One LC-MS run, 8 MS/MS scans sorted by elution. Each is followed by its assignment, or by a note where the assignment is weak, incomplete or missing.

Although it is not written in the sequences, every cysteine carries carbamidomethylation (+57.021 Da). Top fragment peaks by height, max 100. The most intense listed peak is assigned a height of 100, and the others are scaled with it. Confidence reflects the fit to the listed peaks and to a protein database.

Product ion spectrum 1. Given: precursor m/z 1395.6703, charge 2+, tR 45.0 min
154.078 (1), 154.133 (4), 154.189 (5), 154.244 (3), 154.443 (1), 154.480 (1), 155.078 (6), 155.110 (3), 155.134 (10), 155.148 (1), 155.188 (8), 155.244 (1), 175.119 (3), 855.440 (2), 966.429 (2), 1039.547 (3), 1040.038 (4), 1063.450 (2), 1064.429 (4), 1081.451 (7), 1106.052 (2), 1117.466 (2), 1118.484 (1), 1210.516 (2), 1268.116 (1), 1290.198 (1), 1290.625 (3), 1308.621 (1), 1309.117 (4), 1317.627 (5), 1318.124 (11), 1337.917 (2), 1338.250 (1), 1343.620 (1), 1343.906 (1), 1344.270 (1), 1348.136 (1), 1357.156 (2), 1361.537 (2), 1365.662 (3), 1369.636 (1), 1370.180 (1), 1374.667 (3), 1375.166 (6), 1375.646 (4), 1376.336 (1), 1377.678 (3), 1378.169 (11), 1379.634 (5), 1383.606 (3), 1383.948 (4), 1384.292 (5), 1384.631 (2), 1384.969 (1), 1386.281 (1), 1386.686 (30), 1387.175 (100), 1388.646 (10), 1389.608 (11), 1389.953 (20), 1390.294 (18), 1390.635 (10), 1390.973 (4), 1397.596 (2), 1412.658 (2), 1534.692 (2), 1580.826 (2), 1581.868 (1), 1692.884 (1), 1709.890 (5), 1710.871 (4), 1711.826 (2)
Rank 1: QQHGEKEEDEGEQPRPFPFPRPR
Match confidence: 0.60
Fragment assignments: y(1) 175.119, y(14)²⁺ 855.440, b(8) 966.429, b(9)-H2O 1063.450, b(9)-NH3 1064.429, b(9) 1081.451, y(18)²⁺ 1106.052, b(10) 1210.516, b(22)²⁺ 1308.621, b(22)²⁺+i 1309.117, parent-H2O²⁺ 1386.686, parent-NH3²⁺ 1387.175, y(13) 1580.826, y(14)-NH3 1692.884, y(14) 1709.890

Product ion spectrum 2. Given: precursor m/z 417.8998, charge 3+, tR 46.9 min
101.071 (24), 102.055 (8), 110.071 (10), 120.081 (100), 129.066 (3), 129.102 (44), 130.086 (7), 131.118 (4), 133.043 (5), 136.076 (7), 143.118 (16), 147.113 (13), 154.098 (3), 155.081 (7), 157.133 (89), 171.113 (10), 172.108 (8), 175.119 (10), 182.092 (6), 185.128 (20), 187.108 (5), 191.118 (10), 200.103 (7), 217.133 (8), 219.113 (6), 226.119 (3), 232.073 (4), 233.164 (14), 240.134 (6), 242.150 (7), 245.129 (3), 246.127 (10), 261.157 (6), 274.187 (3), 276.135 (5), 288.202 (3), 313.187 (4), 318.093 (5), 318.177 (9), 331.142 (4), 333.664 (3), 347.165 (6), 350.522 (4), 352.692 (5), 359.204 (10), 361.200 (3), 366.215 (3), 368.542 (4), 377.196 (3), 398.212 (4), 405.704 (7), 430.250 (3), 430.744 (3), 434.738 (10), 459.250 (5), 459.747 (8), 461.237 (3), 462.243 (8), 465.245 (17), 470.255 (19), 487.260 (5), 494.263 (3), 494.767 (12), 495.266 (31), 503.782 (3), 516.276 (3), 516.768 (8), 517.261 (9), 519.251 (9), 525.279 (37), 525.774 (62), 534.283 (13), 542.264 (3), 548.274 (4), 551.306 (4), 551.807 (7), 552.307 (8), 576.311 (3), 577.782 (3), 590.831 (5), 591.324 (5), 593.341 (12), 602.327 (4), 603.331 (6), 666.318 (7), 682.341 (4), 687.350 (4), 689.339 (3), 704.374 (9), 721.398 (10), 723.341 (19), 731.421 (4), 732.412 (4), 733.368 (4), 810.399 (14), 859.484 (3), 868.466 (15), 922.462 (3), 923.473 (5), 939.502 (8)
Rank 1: ALQAFQKFGNK
Match confidence: 0.99
Chemical formula: C58H90N16O15
Bond coverage: 10 of 10
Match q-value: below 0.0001
Fragment assignments: Q immonium 101.071, F immonium 120.081, y(1)-H2O 129.102, y(1)-NH3 130.086, y(1) 147.113, a(2) 157.133, int. QA-CO 172.108, b(2) 185.128, int. AF-CO 191.118, int. QA 200.103, int. AF 219.113, int. LQ 242.150, y(2) 261.157, int. FQ 276.135, b(3) 313.187, y(3) 318.177, y(6)-NH3²⁺ 352.692, y(6)²⁺ 361.200, b(4)-H2O 366.215, y(7)²⁺ 434.738, b(8)-NH3²⁺ 459.250, y(4) 465.245, y(8)²⁺ 470.255, y(9)-NH3²⁺ 525.774, y(9)²⁺ 534.283, y(5)-NH3 576.311, y(10)²⁺ 590.831, y(5) 593.341, y(6)-NH3 704.374, y(6) 721.398, y(7) 868.466, y(8) 939.502

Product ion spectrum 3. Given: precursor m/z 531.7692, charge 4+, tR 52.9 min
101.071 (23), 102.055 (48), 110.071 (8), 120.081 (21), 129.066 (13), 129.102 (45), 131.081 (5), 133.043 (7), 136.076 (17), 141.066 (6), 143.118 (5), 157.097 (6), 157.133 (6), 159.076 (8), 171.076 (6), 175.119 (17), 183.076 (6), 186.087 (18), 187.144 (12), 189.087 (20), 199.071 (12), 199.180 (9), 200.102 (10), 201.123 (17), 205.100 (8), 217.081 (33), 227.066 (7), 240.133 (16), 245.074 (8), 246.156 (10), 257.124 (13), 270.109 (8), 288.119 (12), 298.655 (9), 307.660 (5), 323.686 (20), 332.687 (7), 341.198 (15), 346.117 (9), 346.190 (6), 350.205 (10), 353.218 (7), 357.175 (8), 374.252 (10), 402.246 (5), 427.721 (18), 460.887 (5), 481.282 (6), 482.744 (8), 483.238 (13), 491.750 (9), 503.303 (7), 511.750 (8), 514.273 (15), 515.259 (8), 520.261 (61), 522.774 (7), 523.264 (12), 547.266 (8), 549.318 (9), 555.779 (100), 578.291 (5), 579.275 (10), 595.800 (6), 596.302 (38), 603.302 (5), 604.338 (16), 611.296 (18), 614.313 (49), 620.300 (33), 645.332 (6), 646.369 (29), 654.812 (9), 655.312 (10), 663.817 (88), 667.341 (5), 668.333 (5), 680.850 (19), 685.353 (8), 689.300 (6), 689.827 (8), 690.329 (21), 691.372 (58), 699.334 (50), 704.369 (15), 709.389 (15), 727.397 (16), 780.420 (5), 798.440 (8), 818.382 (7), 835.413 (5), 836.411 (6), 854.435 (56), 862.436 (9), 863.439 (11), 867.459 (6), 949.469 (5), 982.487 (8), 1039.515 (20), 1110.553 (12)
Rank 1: EKLQDIASEAGQYSTEKAR
Match confidence: 0.99
Chemical formula: C89H146N26O34
Bond coverage: 13 of 18
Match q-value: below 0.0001
Fragment assignments: Q immonium 101.071, a(1) 102.055, int. AG 129.066, int. AS-CO 131.081, Y immonium 136.076, int. AS-H2O 141.066, int. AS 159.076, int. ST-H2O 171.076, y(1) 175.119, int. GQ 186.087, int. ST 189.087, int. SE-H2O 199.071, int. SE 217.081, b(2)-H2O 240.133, y(2) 246.156, int. AGQ 257.124, int. ASE-H2O 270.109, int. ASE 288.119, b(5)-H2O²⁺ 298.655, b(5)²⁺ 307.660, y(6)²⁺ 346.190, b(3)-H2O 353.218, int. LQD 357.175, y(3) 374.252, y(7)²⁺ 427.721, y(8)-H2O²⁺ 482.744, y(8)-NH3²⁺ 483.238, y(8)²⁺ 491.750, y(9)-NH3²⁺ 511.750, y(9)²⁺ 520.261, y(10)-NH3²⁺ 547.266, y(10)²⁺ 555.779, b(5)-H2O 596.302, y(5) 604.338, y(11)-H2O²⁺ 611.296, b(5) 614.313, y(11)²⁺ 620.300, y(12)-H2O²⁺ 654.812, y(12)-H2O²⁺+i 655.312, y(12)²⁺ 663.817, y(13)-H2O²⁺ 690.329, y(6) 691.372, y(13)²⁺ 699.334, b(6)-H2O 709.389, b(6) 727.397, b(7)-H2O 780.420, b(7) 798.440, y(7) 854.435, b(8)-H2O 867.459, y(8) 982.487, y(9) 1039.515, y(10) 1110.553

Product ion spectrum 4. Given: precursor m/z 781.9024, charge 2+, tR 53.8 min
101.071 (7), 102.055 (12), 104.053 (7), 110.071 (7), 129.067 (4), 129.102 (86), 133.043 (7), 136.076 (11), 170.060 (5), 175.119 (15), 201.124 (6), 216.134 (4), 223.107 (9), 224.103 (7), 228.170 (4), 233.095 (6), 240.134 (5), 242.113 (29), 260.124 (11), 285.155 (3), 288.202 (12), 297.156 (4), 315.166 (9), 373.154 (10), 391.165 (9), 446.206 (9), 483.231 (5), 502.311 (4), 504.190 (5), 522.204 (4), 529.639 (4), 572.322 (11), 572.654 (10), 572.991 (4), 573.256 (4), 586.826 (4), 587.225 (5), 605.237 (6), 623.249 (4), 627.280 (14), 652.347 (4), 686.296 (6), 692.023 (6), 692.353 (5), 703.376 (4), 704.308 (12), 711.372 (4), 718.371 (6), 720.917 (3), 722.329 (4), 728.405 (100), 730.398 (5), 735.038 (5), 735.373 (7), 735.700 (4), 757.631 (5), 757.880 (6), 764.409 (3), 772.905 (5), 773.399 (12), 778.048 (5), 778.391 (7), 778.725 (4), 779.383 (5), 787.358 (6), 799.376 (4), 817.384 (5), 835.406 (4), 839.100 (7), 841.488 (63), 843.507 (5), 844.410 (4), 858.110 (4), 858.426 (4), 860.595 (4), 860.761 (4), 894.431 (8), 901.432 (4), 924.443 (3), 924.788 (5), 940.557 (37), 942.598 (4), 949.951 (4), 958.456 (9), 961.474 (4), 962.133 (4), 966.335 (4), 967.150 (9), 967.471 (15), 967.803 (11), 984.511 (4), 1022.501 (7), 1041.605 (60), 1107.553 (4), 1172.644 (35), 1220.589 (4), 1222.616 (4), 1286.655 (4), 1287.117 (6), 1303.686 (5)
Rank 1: GTTMMTVLPEQAKR
Match confidence: 0.99
Chemical formula: C65H115N19O21S2
Bond coverage: 8 of 13
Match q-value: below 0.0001
Fragment assignments: Q immonium 101.071, E immonium 102.055, M immonium 104.053, y(1) 175.119, int. TV 201.124, int. TM 233.095, b(3)-H2O 242.113, b(3) 260.124, b(4)-H2O 373.154, b(4) 391.165, y(4) 502.311, b(5)-H2O 504.190, b(5) 522.204, y(10)²⁺ 586.826, b(6)-H2O 605.237, b(6) 623.249, y(11)²⁺ 652.347, b(7)-H2O 704.308, y(6)-NH3 711.372, y(6) 728.405, parent-H2O²⁺ 772.905, parent-NH3²⁺ 773.399, b(8) 835.406, y(7) 841.488, y(8) 940.557, y(9) 1041.605, y(10) 1172.644, y(11)-NH3 1286.655, y(11) 1303.686

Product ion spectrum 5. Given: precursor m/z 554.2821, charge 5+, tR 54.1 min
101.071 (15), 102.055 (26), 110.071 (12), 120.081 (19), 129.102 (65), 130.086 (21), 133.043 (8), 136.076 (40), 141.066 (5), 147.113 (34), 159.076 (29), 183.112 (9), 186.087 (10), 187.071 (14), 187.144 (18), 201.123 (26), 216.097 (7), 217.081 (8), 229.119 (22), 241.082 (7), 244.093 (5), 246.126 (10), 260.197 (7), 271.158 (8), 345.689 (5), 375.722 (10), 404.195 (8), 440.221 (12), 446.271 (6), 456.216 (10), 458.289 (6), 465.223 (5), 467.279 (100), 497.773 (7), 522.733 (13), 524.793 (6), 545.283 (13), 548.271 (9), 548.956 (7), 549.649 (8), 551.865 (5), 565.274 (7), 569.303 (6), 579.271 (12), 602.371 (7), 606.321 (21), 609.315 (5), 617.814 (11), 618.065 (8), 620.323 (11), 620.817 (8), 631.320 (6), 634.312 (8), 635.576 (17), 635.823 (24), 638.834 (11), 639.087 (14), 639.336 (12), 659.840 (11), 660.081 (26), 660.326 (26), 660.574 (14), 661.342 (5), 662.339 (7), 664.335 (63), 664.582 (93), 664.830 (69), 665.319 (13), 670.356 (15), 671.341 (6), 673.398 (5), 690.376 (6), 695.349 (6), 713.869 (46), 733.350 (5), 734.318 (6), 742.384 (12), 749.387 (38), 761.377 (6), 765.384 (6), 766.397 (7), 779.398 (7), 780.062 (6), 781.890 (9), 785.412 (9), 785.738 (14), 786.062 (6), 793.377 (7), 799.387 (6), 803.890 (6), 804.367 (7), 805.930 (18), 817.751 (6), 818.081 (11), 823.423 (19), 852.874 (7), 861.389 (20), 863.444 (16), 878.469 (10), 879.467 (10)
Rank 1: IDANEEKNKDLASQYDVRGYPTIK
Match confidence: 0.99
Chemical formula: C120H191N33O42
Bond coverage: 15 of 23
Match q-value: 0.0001
Fragment assignments: Q immonium 101.071, E immonium 102.055, y(1)-H2O 129.102, y(1)-NH3 130.086, Y immonium 136.076, y(1) 147.113, a(2) 201.123, b(2) 229.119, y(2) 260.197, y(4) 458.289, y(8)²⁺ 467.279, y(9)²⁺ 524.793, b(10)²⁺ 579.271, y(10)²⁺ 606.321, b(11)²⁺ 635.823, y(11)-H2O²⁺ 661.342, b(12)-H2O²⁺ 662.339, y(11)²⁺ 670.356, b(12)²⁺ 671.341, y(12)²⁺ 713.869, y(19)³⁺ 742.384, y(13)²⁺ 749.387, y(20)³⁺ 785.412, y(14)²⁺ 805.930, y(21)³⁺ 823.423, y(15)²⁺ 863.444

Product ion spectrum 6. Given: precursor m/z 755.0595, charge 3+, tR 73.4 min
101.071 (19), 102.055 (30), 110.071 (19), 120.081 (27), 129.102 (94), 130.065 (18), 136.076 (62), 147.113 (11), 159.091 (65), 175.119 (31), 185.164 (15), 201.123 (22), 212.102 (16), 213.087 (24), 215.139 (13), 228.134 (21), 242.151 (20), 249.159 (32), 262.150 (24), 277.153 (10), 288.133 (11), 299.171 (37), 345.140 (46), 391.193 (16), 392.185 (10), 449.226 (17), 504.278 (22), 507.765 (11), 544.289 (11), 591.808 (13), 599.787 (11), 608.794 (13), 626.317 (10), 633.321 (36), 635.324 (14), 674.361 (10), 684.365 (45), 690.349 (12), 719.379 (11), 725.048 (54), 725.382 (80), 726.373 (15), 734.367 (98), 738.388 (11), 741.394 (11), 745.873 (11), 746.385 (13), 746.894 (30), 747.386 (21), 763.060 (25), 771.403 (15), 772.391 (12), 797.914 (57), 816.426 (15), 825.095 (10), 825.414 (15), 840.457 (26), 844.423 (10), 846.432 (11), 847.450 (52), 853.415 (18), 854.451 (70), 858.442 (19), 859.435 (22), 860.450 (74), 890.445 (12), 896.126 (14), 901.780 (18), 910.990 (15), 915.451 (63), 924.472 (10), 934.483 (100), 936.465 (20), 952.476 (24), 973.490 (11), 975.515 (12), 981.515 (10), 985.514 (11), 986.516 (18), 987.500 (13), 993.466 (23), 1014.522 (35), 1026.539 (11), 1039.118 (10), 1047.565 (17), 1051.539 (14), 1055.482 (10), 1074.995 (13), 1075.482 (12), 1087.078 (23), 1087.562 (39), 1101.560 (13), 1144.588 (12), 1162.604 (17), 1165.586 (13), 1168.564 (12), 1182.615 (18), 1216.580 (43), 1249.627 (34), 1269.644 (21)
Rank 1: LRDEAVSSGVSDLSLTEIESR
Match confidence: 0.90
Chemical formula: C93H159N27O38
Bond coverage: 14 of 20
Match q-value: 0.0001
Fragment assignments: E immonium 102.055, y(1) 175.119, y(2) 262.150, y(3) 391.193, b(9)-H2O²⁺ 449.226, y(4) 504.278, b(10)²⁺ 507.765, b(12)-H2O²⁺ 599.787, b(12)²⁺ 608.794, y(5) 633.321, b(6) 684.365, y(6) 734.367, b(7) 771.403, y(7) 847.450, b(9) 915.451, y(8) 934.483, b(10) 1014.522, y(9) 1047.565, b(11) 1101.560, y(10)-H2O 1144.588, y(10) 1162.604, b(12) 1216.580, y(11) 1249.627

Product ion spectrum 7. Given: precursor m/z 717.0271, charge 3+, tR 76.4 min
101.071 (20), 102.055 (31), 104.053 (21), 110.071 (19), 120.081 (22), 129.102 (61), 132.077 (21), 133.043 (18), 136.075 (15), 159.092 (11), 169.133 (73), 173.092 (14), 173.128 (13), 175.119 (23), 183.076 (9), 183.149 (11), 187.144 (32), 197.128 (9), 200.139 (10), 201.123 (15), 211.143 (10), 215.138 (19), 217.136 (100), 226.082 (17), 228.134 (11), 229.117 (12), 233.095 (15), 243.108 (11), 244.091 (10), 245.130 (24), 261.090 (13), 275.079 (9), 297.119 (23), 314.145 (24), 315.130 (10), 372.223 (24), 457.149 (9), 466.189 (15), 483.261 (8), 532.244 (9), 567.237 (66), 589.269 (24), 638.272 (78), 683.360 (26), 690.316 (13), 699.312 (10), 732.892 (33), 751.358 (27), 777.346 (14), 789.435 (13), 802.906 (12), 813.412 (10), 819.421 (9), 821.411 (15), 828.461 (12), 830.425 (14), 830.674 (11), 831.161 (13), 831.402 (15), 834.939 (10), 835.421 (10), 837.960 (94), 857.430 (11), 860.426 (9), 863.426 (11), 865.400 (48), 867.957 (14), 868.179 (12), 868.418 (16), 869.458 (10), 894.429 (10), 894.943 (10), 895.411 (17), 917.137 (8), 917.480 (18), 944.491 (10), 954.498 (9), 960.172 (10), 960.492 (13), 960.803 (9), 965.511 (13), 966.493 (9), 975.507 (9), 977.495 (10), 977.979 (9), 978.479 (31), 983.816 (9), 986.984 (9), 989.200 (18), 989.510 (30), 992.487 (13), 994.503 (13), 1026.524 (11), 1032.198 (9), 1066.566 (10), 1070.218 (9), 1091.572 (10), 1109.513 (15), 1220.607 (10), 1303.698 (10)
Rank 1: EANCPIVADITHSLQQPAGK
Match confidence: 0.90
Chemical formula: C91H149N27O31S
Bond coverage: 9 of 19
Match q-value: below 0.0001
Fragment assignments: Q immonium 101.071, a(1) 102.055, H immonium 110.071, y(1)-H2O 129.102, C(cam) immonium 133.043, a(2) 173.092, b(2)-H2O 183.076, b(3)-H2O 297.119, b(3) 315.130, y(4) 372.223, b(4)-H2O 457.149, y(9)²⁺ 483.261, y(13)²⁺ 683.360, y(14)²⁺ 732.892, y(15)²⁺ 789.435, y(8) 828.461, y(16)²⁺ 837.960, y(9) 965.511, y(18)-NH3²⁺ 966.493, y(10) 1066.566

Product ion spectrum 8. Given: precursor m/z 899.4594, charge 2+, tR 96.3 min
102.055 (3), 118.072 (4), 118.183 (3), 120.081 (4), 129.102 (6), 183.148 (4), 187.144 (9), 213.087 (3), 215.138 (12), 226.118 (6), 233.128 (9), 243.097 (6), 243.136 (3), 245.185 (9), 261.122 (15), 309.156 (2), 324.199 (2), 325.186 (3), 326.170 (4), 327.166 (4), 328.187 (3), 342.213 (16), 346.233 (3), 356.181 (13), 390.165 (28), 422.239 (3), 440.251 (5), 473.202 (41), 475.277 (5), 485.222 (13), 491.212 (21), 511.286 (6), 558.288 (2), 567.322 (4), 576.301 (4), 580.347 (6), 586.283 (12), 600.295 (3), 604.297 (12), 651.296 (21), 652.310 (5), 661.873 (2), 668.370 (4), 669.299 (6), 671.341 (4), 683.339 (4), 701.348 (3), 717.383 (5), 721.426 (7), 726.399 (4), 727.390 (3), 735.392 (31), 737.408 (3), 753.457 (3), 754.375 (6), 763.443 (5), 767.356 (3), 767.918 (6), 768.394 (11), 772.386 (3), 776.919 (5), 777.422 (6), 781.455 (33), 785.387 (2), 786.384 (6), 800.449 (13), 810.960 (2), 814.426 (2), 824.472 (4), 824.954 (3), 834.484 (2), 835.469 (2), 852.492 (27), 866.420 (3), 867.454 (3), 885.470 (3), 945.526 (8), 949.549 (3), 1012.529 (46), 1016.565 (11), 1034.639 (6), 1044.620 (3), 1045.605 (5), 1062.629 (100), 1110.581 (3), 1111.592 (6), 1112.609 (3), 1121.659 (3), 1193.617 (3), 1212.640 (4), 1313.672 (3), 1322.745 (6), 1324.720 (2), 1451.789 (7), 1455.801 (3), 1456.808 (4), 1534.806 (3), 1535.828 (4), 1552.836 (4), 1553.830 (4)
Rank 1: [+42.0106]-AEIETTVPDPTQIDVK
Match confidence: 0.90
Chemical formula: C78H128N18O30
Bond coverage: 7 of 15
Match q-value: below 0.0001
Fragment assignments: E immonium 102.055, y(1)-H2O 129.102, b(2) 243.097, a(3) 328.187, b(3) 356.181, b(4) 485.222, b(6)-H2O 669.299, b(7) 786.384, y(7) 800.449, y(9) 1012.529, y(10) 1111.592, y(11) 1212.640

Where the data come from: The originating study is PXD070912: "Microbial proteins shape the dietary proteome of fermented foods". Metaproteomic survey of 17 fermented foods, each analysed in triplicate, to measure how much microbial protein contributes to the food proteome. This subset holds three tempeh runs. Sample details: material: tempeh; extract: SDS lysate, S-Trap tryptic peptides. Digestion was done with trypsin. Spectra were acquired by HCD fragmentation; the instrument was Orbitrap Exploris 480.